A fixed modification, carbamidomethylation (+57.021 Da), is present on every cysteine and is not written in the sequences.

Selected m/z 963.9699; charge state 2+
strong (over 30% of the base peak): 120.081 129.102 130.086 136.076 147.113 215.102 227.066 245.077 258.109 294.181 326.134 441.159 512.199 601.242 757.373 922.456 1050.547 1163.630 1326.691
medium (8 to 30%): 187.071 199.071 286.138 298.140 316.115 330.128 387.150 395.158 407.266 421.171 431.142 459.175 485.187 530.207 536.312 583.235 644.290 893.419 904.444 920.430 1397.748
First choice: EDVDAAYIKEQEEIFK - 99%
Modifications: none | Molecular formula: C86H131N19O31 | Mass error: -0.3 ppm | Matched intensity: 84% | Bonds covered: 11 of 15 | Protein: Elongation factor Ts (tsf, P61339) | Residues: 193-208
Explained peaks:
120.081	imm(F)
129.102	y1-H2O
130.086	y1-NH3
136.076	imm(Y)
147.113	y1
187.071	DA internal
215.102	DV internal
227.066	b2-H2O
245.077	b2
258.109	EQ internal
286.138	VDA internal
294.181	y2
326.134	b3-H2O
330.128	DVD internal
387.150	EQE internal
407.266	y3
421.171	DAAY internal
441.159	b4-H2O
459.175	b4
512.199	b5-H2O
530.207	b5
536.312	y4
583.235	b6-H2O
601.242	b6
904.444	y7-H2O
922.456	y7
1050.547	y8
1163.630	y9
1326.691	y10
1397.748	y11

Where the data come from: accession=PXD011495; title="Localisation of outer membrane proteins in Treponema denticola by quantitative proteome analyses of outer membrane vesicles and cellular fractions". The sample under study is from Treponema denticola ATCC 35405. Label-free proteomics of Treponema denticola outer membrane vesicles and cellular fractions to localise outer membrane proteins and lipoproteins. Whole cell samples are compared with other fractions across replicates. Recorded for this sample: strain: ATCC 35405. For digestion, trypsin was used. These spectra were measured on Q Exactive.